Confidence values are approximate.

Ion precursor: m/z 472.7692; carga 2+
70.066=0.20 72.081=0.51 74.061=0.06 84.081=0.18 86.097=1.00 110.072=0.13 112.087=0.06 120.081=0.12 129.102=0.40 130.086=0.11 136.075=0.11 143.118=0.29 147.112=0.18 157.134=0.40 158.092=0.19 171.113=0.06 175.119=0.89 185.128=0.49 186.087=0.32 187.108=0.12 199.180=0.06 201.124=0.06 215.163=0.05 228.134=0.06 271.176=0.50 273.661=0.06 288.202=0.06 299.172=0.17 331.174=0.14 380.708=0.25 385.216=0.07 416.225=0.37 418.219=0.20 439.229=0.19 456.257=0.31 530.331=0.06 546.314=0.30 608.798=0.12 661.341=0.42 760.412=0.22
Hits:
1) LAVDKWGR | 99%
Formula: C43H69N13O11; Monoisotopic mass: 943.5240 Da; Precursor error: -0.1 ppm; Explained intensity: 63%; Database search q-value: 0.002
Peaks accounted for: 72.081 = V immonium, 84.081 = K-NH3 immonium, 86.097 = L/I immonium, 112.087 = R-NH3 immonium, 143.118 = internal AV-CO, 157.134 = a2, 158.092 = y1-NH3, 171.113 = internal AV, 175.119 = y1, 185.128 = b2, 273.661 = y4^2, 331.174 = y5^2, 380.708 = y6^2, 416.225 = y7^2, 418.219 = y3, 546.314 = y4, 661.341 = y5, 760.412 = y6

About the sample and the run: The proteins had been digested by trypsin. Acquisition instrument: Q Exactive HF.